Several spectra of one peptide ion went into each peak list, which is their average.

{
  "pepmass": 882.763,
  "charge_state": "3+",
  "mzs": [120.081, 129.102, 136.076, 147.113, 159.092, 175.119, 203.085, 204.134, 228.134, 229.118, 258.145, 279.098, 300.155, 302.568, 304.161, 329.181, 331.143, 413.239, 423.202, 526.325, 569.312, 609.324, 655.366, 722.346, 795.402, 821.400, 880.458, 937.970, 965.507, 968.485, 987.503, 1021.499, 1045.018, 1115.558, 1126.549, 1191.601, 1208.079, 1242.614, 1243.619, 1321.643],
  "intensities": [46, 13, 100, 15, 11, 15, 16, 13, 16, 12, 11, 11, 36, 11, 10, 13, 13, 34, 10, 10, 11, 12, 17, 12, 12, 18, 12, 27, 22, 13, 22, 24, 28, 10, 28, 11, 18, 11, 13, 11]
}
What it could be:
1. INTLESAISN(+0.98)SC(+57.02)INYGLWYELGK (prob. 50%)
2. INTLESAISNSC(+57.02)IN(+0.98)YGLWYELGK (prob. 35%)
3. other (prob. 15%)
Positional isomers that this scan does not fully resolve.
Peak assignments for the leading candidate:
y1-18 129.102
imm Y 136.076
y1 147.113
imm W 159.092
y2 204.134
b2 228.134
int(ELG) 300.155
b3 329.181
y5 609.324
y6 795.402
y8 965.507
y10 1242.614
y10 iso1 1243.619

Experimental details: The sample is from Escherichia coli. Frag. method: HCD.